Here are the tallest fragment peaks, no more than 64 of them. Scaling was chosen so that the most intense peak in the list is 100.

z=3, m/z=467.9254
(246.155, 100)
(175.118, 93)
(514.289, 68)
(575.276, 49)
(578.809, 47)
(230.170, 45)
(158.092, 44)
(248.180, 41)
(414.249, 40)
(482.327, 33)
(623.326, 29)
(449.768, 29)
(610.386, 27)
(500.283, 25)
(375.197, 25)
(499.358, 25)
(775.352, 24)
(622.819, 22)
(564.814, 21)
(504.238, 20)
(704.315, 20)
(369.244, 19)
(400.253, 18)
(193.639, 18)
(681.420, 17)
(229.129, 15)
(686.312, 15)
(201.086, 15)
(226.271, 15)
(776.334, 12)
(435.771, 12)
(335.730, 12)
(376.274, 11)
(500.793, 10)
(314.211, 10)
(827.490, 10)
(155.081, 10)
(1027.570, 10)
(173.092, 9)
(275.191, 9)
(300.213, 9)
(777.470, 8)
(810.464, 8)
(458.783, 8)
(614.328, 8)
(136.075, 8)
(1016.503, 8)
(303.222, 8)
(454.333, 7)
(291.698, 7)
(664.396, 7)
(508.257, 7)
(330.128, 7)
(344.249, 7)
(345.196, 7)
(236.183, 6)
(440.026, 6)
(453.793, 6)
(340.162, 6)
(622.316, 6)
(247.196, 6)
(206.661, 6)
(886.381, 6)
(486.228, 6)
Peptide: [TMT6plex]-RLQAEAEEAR - very strong
Elemental formula: C55[13C]4H101N18[15N]O20
Calculated mass: 1400.7575 Da
Mass error: -2.2 ppm
Bonds covered: 9 of 9
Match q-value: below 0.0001
Protein: Laminin subunit beta-3 (LAMB3, Q13751)
Precursor neutral mass: 1400.754 Da
Residues the ladder does not order: none
Peaks accounted for: 175.118: y1; 246.155: y2; 375.197: y3; 504.238: y4; 575.276: y5; 704.315: y6; 775.352: y7; 1016.503: y9; 193.639: b1++; 499.358: b2; 314.211: b3++; 827.490: b5; 414.249: b5++; 449.768: b6++; 1027.570: b7; 514.289: b7++; 578.809: b8++; 614.328: b9++; 158.092: y1-NH3; 229.129: y2-NH3; 486.228: y4-H2O; 686.312: y6-H2O; 886.381: y8-NH3; 482.327: b2-NH3; 610.386: b3-NH3; 681.420: b4-NH3; 810.464: b5-NH3; 173.092: int(AE-CO); 201.086: int(AE); 330.128: int(EAE); 230.170: cleaved tag

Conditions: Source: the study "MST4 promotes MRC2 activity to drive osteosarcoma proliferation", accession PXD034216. Source organism: Homo sapiens. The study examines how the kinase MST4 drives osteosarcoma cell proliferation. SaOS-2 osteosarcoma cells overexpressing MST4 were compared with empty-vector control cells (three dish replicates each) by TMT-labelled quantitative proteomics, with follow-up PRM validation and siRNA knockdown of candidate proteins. Conditions of this sample: strain: SaOS-2; material: osteosarcoma cells; tmt mix: MST4 overexpression and empty vector control, three replicates each. Proteolysis: trypsin. Instrument = Orbitrap Fusion; fragmentation = HCD.